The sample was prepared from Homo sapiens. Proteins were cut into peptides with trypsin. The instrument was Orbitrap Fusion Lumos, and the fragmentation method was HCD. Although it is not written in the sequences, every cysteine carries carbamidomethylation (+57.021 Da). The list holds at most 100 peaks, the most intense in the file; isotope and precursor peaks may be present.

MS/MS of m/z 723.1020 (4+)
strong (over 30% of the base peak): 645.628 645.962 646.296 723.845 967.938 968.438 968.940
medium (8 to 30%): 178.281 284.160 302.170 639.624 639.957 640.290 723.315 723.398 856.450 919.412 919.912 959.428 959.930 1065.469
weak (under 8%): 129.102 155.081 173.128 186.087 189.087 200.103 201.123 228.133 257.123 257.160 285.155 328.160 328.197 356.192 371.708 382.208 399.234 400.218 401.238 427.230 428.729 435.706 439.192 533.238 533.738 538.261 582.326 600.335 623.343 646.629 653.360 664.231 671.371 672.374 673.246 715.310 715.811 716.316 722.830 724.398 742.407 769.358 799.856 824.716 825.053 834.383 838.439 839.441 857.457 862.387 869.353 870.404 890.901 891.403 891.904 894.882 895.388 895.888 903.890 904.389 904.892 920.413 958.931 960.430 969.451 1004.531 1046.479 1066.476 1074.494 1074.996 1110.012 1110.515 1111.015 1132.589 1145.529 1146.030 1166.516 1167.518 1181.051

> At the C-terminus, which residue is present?
K = lysine.

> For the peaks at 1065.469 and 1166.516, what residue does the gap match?
gap=101.047; residue=threonine (T); residue mass=101.048

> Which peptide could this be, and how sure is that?
TSIVQAAAGGVPGGGSNNGKTPVCHQCHK
Confidence in the match: secure
Also possible: nothing close

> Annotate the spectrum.
ion	m/z
y1-H2O+	129.102
int PG	155.081
int SI-CO	173.128
int AGG	186.087
b2+	189.087
int QA	200.103
int SI	201.123
int VQ	228.133
int AAGG	257.123
b3-H2O+	284.160
int AGGV	285.155
b3+	302.170
b4+	401.238
y8++	533.238
y8++ iso1	533.738
b6-H2O+	582.326
b6+	600.335
y18+++	645.628
y18+++ iso1	645.962
y18+++ iso2	646.296
y18+++ iso3	646.629
b7-H2O+	653.360
b7+	671.371
b7+ iso1	672.374
b8+	742.407
b10-H2O+	838.439
b10-H2O+ iso1	839.441
b10+	856.450
b10+ iso1	857.457
y15++	862.387
y6+	869.353
y16++	890.901
y16++ iso1	891.403
y16++ iso2	891.904
y17++	919.412
y17++ iso1	919.912
y17++ iso2	920.413
y18-H2O++	958.931
y18-NH3++	959.428
y18-NH3++ iso1	959.930
y18-NH3++ iso2	960.430
y18++	967.938
y18++ iso1	968.438
y18++ iso2	968.940
y8+	1065.469
y8+ iso1	1066.476
y21++	1074.494
y21++ iso1	1074.996
y22++	1110.012
y22++ iso1	1110.515
y22++ iso2	1111.015
y23++	1145.529
y23++ iso1	1146.030
y9+	1166.516
y9+ iso1	1167.518
y24++	1181.051

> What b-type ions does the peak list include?
b2, b3, b4, b6, b7, b8 and b10.

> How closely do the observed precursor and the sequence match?
Compared with the calculated m/z (723.1015), the error amounts to +0.7 ppm.

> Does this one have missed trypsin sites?
The enzyme failed to cut after K20, giving a count of 1.